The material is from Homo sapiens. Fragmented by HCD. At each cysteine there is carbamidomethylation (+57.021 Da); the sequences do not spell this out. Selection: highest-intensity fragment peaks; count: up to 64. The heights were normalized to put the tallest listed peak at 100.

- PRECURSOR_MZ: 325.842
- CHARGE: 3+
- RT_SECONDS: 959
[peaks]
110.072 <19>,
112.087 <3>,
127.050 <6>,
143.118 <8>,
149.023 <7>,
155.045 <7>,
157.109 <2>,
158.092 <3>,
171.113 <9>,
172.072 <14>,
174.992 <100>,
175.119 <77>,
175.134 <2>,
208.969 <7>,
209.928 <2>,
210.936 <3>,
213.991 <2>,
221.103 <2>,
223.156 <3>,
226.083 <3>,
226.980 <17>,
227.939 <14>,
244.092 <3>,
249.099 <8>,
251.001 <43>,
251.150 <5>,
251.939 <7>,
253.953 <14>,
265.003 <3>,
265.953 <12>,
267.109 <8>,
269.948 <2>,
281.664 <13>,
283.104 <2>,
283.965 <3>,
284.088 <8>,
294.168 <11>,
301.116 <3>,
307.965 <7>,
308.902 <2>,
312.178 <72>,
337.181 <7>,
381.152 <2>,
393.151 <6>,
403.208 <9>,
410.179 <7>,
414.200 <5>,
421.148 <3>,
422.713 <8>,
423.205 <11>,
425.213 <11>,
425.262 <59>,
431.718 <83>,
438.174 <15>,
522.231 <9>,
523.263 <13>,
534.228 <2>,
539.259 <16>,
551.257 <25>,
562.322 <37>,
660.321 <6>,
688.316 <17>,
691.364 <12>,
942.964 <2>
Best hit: LGNEHIHR
Assignment confidence: 99%
Chemical formula: C41H66N16O12
Monoisotopic mass: 974.5046 Da
Backbone bonds with an ion: 7 of 7
Residues whose order the peaks leave open: none
Fragment annotation: 431.718 -> y7++, 175.119 -> y1, 312.178 -> y2, 425.262 -> y3, 562.322 -> y4, 551.257 -> b5, 110.072 -> immonium H, 438.174 -> GNEH internal, 172.072 -> GN internal, 523.263 -> a5, 281.664 -> y4++, 691.364 -> y5, 423.205 -> y7-NH3++, 294.168 -> y2-H2O, 403.208 -> y6++, 171.113 -> b2, 249.099 -> EH-H2O internal, 267.109 -> EH internal, 143.118 -> a2, 422.713 -> y7-H2O++, 337.181 -> y5-H2O++, 414.200 -> b4, 251.150 -> HI internal, 158.092 -> y1-NH3, 244.092 -> NE internal, 223.156 -> HI-CO internal, 301.116 -> GNE internal, 112.087 -> immonium R-NH3, 226.083 -> NE-H2O internal, 381.152 -> NEH internal, 157.109 -> y1-H2O, 283.104 -> GNE-H2O internal, 534.228 -> b5-NH3